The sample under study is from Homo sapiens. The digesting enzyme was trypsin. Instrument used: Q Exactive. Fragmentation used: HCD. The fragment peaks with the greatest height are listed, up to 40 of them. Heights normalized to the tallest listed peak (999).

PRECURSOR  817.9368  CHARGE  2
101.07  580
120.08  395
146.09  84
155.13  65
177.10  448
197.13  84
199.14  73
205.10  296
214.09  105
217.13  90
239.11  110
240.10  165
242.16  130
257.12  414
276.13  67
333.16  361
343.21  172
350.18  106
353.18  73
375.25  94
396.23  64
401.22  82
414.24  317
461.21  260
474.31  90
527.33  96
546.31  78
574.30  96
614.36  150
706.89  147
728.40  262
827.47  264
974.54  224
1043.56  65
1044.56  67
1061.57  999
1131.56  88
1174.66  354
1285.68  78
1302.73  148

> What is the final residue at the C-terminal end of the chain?
Lysine, written K.

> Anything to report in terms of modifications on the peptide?
The answer is yes: a heavy SILAC label on K15.

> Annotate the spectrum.
  155.13 y1
  242.16 y2
  343.21 y3
  414.24 y4
  527.33 y5
  614.36 y6
  728.40 y7
  827.47 y8
  974.54 y9
  1061.57 y10
  1174.66 y11
  1302.73 y12
  205.10 b2
  333.16 b3
  461.21 b4
  574.30 b5
  396.23 y4-H2O
  1043.56 y10-H2O
  1044.56 y10-NH3
  1285.68 y12-NH3
  706.89 y13-H2O^2
  177.10 a2
  257.12 QQ internal
  276.13 FQ internal
  101.07 Imm-Q
  120.08 Imm-F

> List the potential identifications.
GFQQISFVNSIATSK(+8)
Estimated confidence: 99%

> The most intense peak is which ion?
Peak at m/z 1061.57, assigned y10: the last 10 residues (SFVNSIATSK), charge 1+.